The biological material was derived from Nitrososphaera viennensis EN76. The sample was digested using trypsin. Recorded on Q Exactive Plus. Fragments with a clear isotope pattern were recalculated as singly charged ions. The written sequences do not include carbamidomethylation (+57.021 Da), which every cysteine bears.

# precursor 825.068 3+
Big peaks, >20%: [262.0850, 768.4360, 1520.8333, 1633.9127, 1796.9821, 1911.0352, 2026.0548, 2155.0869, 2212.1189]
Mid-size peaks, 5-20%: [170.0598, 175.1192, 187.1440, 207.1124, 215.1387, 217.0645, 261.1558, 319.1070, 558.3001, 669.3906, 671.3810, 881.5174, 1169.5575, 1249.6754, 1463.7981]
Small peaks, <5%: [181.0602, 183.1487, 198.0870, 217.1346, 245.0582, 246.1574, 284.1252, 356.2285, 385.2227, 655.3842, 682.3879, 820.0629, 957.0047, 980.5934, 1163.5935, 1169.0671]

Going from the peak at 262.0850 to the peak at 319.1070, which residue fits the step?
Gap: 57.0220 | Match: glycine (G) | Residue mass: 57.0215

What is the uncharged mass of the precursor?
Result 2472.182 Da; calc: (m/z − 1.00728) × 3.

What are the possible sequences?
1. M(ox)NGEDNYLGTLYQRFPVNVAR | 0.99

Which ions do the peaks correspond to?
1520.83 -> y13; 2212.12 -> y19; 1633.91 -> y14; 2026.05 -> y17; 1911.04 -> y16; 1796.98 -> y15; 262.09 -> b2; 2155.09 -> y18; 187.14 -> internal TL-CO; 175.12 -> y1; 319.11 -> b3; 215.14 -> internal TL; 1249.68 -> y10; 1463.80 -> y12; 245.06 -> b2-NH3; 1163.59 -> y20^2; 198.09 -> b2-CH4SO; 655.38 -> y6; 246.16 -> y2

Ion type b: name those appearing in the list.
b2 and b3.

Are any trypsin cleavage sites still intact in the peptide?
1; cleavage was missed after R14.